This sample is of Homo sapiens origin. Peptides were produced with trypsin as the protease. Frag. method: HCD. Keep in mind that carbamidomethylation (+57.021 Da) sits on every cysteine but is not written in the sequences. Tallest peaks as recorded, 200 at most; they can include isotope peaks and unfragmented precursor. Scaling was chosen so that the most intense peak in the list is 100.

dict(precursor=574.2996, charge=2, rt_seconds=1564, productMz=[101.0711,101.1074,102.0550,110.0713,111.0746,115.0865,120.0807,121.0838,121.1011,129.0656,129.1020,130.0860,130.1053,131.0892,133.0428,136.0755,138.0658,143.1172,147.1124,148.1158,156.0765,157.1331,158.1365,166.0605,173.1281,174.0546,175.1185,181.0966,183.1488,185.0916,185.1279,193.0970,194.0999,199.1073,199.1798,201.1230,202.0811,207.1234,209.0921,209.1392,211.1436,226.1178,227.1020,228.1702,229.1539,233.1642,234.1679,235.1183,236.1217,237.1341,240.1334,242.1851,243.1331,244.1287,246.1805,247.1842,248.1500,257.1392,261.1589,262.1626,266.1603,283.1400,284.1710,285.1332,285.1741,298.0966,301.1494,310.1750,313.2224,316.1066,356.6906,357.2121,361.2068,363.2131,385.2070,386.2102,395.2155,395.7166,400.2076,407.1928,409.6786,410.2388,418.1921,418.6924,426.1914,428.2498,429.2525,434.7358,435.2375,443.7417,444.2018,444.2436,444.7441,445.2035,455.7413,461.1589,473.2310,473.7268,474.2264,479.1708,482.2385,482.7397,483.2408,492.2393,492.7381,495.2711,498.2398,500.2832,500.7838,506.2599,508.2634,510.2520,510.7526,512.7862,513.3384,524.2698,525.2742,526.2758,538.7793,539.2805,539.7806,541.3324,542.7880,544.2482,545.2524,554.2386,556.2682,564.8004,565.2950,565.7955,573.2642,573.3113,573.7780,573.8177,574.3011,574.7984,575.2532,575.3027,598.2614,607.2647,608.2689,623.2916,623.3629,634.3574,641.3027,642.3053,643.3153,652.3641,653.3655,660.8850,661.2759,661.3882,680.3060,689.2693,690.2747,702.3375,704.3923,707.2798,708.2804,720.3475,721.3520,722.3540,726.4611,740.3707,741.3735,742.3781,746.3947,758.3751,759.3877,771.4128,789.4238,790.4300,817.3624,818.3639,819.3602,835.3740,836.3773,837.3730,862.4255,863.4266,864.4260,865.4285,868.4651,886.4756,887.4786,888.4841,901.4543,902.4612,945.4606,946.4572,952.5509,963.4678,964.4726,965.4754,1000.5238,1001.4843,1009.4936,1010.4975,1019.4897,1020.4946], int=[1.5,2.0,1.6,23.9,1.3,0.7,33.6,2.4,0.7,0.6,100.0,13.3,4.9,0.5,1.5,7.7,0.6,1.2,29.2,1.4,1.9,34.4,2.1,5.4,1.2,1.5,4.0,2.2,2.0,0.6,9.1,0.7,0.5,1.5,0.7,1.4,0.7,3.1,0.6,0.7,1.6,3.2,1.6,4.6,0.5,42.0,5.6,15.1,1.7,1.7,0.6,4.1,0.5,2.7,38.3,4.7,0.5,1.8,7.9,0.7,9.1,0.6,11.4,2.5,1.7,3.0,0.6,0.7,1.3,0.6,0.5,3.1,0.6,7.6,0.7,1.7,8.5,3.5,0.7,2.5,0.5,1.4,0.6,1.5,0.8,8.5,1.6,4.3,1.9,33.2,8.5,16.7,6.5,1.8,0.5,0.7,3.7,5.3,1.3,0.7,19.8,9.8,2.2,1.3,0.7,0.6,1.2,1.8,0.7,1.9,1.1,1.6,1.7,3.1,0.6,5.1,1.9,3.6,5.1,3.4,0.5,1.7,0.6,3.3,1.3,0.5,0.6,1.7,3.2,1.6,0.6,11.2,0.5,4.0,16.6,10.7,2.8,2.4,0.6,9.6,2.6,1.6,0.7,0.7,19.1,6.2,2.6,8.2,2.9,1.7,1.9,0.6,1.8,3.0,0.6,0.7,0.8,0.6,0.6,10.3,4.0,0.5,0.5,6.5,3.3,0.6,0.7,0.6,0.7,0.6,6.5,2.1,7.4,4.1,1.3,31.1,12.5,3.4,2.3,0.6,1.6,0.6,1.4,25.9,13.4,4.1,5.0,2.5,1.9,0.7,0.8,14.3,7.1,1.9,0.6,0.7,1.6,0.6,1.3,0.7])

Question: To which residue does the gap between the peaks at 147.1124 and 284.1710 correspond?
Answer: A gap of 137.0586 fits histidine (H), residue mass 137.0589.

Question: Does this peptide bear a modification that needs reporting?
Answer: No.

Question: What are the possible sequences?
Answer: ALKDLYCHK (99%)

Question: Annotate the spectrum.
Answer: imm. K at 101.11, imm. H at 110.07, imm. H 13C at 111.07, y1-H2O+ at 129.10, y1-NH3+ at 130.09, y1-H2O+ 13C at 130.11, y1-NH3+ 13C at 131.09, imm. C(cam) at 133.04, imm. Y at 136.08, y1+ at 147.11, y1+ 13C at 148.12, a2+ at 157.13, a2+ 13C at 158.14, b2+ at 185.13, y2-H2O+ at 266.16, y2+ at 284.17, y2+ 13C at 285.17, b3+ at 313.22, LKD internal at 357.21, y6-NH3++ at 409.68, b4-H2O+ at 410.24, y6++ at 418.19, y3-H2O+ at 426.19, b4+ at 428.25, b4+ 13C at 429.25, y3+ at 444.20, y3+ 13C at 445.20, YCH internal at 461.16, y7-H2O++ at 473.23, y7-NH3++ at 473.73, y7-NH3++ 13C at 474.23, y7++ at 482.24, y7++ 13C at 482.74, y7++ 13C2 at 483.24, b8-H2O++ at 492.24, b8-H2O++ 13C at 492.74, a5+ at 513.34, y8++ at 538.78, y8++ 13C at 539.28, y8++ 13C2 at 539.78, b5+ at 541.33, parent-H2O++ at 565.30, parent-H2O++ 13C at 565.80, parent++ at 574.30, parent++ 13C at 574.80, parent++ 13C2 at 575.30, y4+ at 607.26, y4+ 13C at 608.27, b6+ at 704.39, y5+ at 720.35, y5+ 13C at 721.35, y5+ 13C2 at 722.35, y6-H2O+ at 817.36, y6-H2O+ 13C at 818.36, y6-H2O+ 13C2 at 819.36, y6+ at 835.37, y6+ 13C at 836.38, y6+ 13C2 at 837.37, b7+ at 864.43, b7+ 13C at 865.43, y7-H2O+ at 945.46, y7-H2O+ 13C at 946.46, y7+ at 963.47, y7+ 13C at 964.47, y7+ 13C2 at 965.48, b8+ at 1001.48
Probably mixed in: FLPHKYDVK [z=2] - y2+ at 246.18, b2+ at 261.16, y3+ at 361.21, b4+ at 495.27, y4+ at 524.27, b5+ at 623.36, y5+ at 652.36, y6+ at 789.42, y7+ at 886.48, b7+ at 901.45, b8+ at 1000.52